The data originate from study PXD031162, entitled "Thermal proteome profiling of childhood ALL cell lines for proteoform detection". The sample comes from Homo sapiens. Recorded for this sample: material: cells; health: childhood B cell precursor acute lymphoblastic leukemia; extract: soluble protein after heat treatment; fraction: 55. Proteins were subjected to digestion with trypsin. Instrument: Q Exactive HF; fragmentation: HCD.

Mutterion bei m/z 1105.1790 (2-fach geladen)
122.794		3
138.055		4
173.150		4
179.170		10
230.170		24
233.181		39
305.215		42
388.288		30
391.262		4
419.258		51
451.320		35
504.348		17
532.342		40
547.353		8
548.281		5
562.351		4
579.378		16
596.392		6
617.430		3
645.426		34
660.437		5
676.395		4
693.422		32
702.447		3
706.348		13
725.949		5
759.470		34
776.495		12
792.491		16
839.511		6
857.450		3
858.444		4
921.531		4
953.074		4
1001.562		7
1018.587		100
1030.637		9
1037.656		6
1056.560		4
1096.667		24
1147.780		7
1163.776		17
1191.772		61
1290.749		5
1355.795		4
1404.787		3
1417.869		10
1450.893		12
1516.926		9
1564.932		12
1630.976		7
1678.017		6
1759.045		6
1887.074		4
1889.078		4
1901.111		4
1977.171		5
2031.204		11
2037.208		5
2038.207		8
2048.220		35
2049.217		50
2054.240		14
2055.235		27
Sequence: [TMTpro]-NILNK[TMTpro]PEVNQK[TMTpro]
Confidence: near certain
Elemental formula: C80[13C]21H172N20[15N]6O27
Calculated mass: 2208.3412 Da
Matched intensity: 64%
Bonds covered: 10 of 10
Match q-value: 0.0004
Organism: Homo sapiens
Precursor neutral mass: 2208.343 Da
Fragment matches: 305.215 tag ion, 391.262 a1, 419.258 b1, 451.320 y1, 504.348 a2, 532.342 b2, 547.353 int(NK[TMTpro]), 562.351 y2-NH3, 579.378 y2, 596.392 b5++, 617.430 a3, 645.426 b3, 660.437 int(LNK[TMTpro]), 676.395 y3-NH3, 693.422 y3, 725.949 y7++, 759.470 b4, 792.491 y4, 839.511 y9++, 921.531 y5, 1001.562 y6-NH3, 1018.587 y6, 1096.667 p-NH3++, 1163.776 a5, 1191.772 b5, 1417.869 b7, 1450.893 y7, 1516.926 b8, 1564.932 y8, 1630.976 b9, 1678.017 y9, 1759.045 b10